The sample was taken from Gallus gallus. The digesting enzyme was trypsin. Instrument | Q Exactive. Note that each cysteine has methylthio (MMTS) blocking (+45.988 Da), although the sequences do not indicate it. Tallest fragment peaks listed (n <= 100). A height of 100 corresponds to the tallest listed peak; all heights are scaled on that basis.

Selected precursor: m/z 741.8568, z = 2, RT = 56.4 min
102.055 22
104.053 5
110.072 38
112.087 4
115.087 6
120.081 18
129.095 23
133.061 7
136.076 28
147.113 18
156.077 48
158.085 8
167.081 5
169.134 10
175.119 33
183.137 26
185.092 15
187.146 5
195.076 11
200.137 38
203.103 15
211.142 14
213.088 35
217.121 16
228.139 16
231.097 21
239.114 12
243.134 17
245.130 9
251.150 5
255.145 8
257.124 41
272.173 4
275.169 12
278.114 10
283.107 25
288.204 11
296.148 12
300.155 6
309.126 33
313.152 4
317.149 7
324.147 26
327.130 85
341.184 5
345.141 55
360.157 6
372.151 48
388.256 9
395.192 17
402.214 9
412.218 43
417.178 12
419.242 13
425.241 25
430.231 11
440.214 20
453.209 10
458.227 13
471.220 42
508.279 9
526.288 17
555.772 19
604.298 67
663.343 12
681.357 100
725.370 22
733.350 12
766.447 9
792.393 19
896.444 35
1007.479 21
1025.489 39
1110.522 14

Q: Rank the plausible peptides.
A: ETNIESQPIVDTH
Assignment confidence: very strong

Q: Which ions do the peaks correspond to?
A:
681.357 y6
327.130 b3-H2O
345.141 b3
156.077 y1
372.151 y3
471.220 y4
257.124 y2
1025.489 y9
110.072 Imm-H
213.088 b2-H2O
896.444 y8
425.241 internal PIVD
102.055 a1
1007.479 y9-H2O
231.097 b2
440.214 b4-H2O
792.393 y7-NH3
243.134 internal IE
526.288 internal PIVDT
203.103 a2
458.227 b4
663.343 y6-H2O
239.114 y2-H2O
733.350 precursor-NH3^2
430.231 a4
453.209 y4-H2O
317.149 a3
341.184 y6^2
313.152 internal SQP

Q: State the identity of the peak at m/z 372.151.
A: The peak at m/z 372.151 is the ion y3, which here means the last 3 residues (DTH), charge 1+.

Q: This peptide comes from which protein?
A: Vimentin (VIM, P09654), residues 419 to 431; number of other genes with the same peptide: 1.

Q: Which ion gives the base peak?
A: The peak at m/z 681.357 is y6: the last 6 residues (PIVDTH), charge 1+.